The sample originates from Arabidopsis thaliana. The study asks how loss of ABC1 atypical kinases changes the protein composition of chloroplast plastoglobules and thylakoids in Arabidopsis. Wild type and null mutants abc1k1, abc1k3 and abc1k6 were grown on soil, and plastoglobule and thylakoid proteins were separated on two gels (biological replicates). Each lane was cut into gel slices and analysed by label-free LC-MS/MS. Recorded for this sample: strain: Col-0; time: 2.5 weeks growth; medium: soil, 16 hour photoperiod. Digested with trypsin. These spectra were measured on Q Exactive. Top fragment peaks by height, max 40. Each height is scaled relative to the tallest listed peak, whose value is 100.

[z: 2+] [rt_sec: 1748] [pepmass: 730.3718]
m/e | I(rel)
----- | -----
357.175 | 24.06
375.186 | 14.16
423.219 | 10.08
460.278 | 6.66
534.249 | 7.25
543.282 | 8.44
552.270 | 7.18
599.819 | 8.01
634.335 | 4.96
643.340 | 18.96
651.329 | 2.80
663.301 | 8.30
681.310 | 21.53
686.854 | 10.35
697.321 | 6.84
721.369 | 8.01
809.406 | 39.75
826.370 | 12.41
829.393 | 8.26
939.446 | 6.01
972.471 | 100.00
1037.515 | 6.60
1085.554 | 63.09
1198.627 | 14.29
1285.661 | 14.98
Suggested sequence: SSSLLYKEEFEK - secure, 99%
Molecular formula: C66H102N14O23
Calculated mass: 1458.7242 Da
Explained intensity: 91%
Cleavages seen: 9 of 11
Cleavage: one end was not made by the enzyme
Residues the ladder does not order: F10-K12
Labelled peaks: 423.219: y_3; 552.270: y_4; 681.310: y_5; 809.406: y_6; 972.471: y_7; 1085.554: y_8; 543.282: y_8 2+; 1198.627: y_9; 599.819: y_9 2+; 1285.661: y_10; 643.340: y_10 2+; 686.854: y_11 2+; 375.186: b_4; 651.329: b_6; 1037.515: b_9; 534.249: y_4-H2O; 663.301: y_5-H2O; 634.335: y_10-H2O 2+; 357.175: b_4-H2O; 721.369: p-H2O 2+